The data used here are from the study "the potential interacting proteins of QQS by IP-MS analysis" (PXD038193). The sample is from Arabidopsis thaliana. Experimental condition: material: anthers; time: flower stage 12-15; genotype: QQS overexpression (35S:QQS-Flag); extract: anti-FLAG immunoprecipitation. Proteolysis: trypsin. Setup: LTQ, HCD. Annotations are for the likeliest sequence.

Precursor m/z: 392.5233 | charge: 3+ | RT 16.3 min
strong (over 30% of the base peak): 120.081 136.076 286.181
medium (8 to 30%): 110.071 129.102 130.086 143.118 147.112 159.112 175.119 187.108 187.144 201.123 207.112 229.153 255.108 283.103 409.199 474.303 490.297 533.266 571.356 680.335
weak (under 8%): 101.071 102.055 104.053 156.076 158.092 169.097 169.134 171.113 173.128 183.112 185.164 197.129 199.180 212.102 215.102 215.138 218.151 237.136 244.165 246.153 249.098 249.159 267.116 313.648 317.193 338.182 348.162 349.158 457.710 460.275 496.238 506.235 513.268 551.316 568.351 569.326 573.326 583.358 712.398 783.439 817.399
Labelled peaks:
102.055: imm. E
110.071: imm. H
120.081: imm. F
158.092: y(1)-NH3
175.119: y(1)
246.153: y(2)
317.193: y(3)
409.199: y(7)^2
457.710: y(8)-NH3^2
496.238: b(4)
506.235: y(9)-NH3^2
533.266: y(5)
680.335: y(6)
817.399: y(7)
Call: FPNHFSEAAR
P(correct): 99%
Molecular formula: C53H74N16O15
Neutral mass: 1174.548 Da